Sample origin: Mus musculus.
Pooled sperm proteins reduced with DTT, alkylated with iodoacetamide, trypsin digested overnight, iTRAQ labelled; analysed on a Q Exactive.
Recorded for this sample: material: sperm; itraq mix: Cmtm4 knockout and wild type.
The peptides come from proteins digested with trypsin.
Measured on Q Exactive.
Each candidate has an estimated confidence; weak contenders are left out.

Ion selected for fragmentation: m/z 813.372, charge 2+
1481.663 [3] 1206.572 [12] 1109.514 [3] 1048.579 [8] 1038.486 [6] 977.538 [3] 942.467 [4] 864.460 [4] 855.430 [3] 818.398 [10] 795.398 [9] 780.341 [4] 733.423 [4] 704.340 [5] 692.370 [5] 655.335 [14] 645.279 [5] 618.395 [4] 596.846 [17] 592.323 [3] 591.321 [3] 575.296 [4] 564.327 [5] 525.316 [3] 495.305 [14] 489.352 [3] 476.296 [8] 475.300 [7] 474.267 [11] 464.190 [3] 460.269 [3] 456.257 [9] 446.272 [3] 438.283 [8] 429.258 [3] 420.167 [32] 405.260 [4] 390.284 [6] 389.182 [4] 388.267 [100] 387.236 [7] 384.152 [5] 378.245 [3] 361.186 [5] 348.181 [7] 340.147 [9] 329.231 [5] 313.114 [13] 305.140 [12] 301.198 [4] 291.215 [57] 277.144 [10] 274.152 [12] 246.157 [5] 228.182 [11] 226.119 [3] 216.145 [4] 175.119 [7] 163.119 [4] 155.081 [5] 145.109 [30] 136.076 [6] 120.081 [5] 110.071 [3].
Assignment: [iTRAQ4plex]-C[Carbamidomethyl]DPAGYYC[Carbamidomethyl]GFK[iTRAQ4plex], probability 99%
Bonds covered: 10 of 10; Protein: Proteasome subunit alpha type-6 (Psma6, Q9QUM9); Organism: Mus musculus; Stretches of unproven order: none
Peak annotations:
ion	m/z
Imm-F	120.08
Imm-Y	136.08
whole tag	145.11
PAG internal	226.12
a1	277.14
y1	291.22
b1	305.14
PAGY internal	389.18
b2	420.17
y2	438.28
y3	495.31
b5	645.28
y4	655.34
y5	818.40
y7	1038.49
y8	1109.51
y9	1206.57